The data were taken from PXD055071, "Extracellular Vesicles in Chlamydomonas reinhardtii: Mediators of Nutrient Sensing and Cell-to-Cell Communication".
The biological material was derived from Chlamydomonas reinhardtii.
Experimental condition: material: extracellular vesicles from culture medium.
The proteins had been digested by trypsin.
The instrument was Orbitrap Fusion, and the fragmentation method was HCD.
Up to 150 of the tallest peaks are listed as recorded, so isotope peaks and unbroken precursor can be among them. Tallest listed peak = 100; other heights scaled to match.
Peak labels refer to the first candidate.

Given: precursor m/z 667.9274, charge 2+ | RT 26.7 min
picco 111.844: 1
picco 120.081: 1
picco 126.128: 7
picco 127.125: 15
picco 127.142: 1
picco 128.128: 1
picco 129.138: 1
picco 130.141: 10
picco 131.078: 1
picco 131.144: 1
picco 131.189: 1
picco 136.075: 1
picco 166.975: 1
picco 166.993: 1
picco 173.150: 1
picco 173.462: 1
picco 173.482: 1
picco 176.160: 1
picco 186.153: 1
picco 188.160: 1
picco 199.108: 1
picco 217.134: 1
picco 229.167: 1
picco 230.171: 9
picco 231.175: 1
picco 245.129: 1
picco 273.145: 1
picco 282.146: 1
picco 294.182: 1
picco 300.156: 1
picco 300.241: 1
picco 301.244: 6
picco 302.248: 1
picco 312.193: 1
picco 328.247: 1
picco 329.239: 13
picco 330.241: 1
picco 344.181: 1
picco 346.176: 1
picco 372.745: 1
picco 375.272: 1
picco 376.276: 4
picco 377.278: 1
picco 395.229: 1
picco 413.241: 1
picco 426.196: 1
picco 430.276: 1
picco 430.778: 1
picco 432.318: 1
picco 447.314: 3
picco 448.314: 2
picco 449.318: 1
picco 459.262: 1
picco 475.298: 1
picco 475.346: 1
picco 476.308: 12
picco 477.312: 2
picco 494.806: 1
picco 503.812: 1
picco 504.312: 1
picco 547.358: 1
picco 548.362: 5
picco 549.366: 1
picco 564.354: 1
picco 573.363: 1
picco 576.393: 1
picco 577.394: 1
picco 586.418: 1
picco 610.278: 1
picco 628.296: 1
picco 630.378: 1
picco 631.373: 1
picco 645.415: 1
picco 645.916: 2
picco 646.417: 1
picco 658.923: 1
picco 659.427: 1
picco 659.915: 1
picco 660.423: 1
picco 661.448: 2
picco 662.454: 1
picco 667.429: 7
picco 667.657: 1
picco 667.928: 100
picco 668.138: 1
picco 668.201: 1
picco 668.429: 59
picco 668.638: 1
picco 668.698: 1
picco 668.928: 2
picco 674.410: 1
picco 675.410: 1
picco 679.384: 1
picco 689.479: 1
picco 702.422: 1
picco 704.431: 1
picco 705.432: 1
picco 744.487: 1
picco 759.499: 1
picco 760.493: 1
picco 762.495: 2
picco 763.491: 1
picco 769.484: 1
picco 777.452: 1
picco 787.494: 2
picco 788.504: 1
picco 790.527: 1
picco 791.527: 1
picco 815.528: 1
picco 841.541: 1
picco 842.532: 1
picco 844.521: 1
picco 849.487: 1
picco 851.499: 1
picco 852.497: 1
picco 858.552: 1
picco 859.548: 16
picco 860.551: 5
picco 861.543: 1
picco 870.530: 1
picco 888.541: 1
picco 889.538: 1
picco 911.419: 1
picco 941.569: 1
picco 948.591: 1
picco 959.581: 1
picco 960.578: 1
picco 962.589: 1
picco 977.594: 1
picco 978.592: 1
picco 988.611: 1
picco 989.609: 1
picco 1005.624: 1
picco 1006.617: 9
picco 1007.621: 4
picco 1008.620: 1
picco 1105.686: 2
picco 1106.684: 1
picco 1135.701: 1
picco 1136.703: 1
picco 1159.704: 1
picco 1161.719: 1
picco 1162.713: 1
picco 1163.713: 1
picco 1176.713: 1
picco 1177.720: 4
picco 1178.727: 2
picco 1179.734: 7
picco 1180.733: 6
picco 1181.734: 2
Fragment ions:
376.276 → y1
447.314 → y2
548.362 → y3
661.448 → y4
762.495 → y5
859.548 → y6
430.276 → y6 2+
1006.617 → y7
503.812 → y7 2+
329.239 → b1
476.308 → b2
573.363 → b3
674.410 → b4
787.494 → b5
888.541 → b6
959.581 → b7
744.487 → y5-H2O
372.745 → y5-H2O 2+
841.541 → y6-H2O
988.611 → y7-H2O
494.806 → y7-H2O 2+
769.484 → b5-H2O
870.530 → b6-H2O
941.569 → b7-H2O
301.244 → a1
646.417 → a4
759.499 → a5
860.551 → a6
658.923 → precursor-H2O 2+
667.928 → precursor 2+
199.108 → PT internal
217.134 → FP-CO internal
245.129 → FP internal
294.182 → PTL-H2O internal
312.193 → PTL internal
346.176 → FPT internal
413.241 → PTLT internal
459.262 → FPTL internal
120.081 → imm. F
230.171 → tag ion
126.128 → tag reporter
127.125 → tag reporter
128.128 → tag reporter
129.138 → tag reporter
130.141 → tag reporter
131.144 → tag reporter
231.175 → tag ion iso1
302.248 → a1 iso1
330.241 → b1 iso1
377.278 → y1 iso1
430.778 → y6 2+ iso1
477.312 → b2 iso1
504.312 → y7 2+ iso1
549.366 → y3 iso1
659.427 → precursor-H2O 2+ iso1
662.454 → y4 iso1
668.429 → precursor 2+ iso1
668.928 → precursor 2+ iso2
675.410 → b4 iso1
763.491 → y5 iso1
788.504 → b5 iso1
889.538 → b6 iso1
960.578 → b7 iso1
989.609 → y7-H2O iso1
1007.621 → y7 iso1
1008.620 → y7 iso2
Top hit: (+229.16)-VFPTLTAK(+229.16) (near certain, 99%)
Calculated mass: 1333.8375 Da
Precursor error: +2.0 ppm
Explained intensity: 84%
Backbone bonds with an ion: 7 of 7
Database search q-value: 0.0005
From protein: Uncharacterized protein (CHLRE_07g351050v5, A0A2K3DLC5)
Location: 41-48
Precursor neutral mass: 1333.840 Da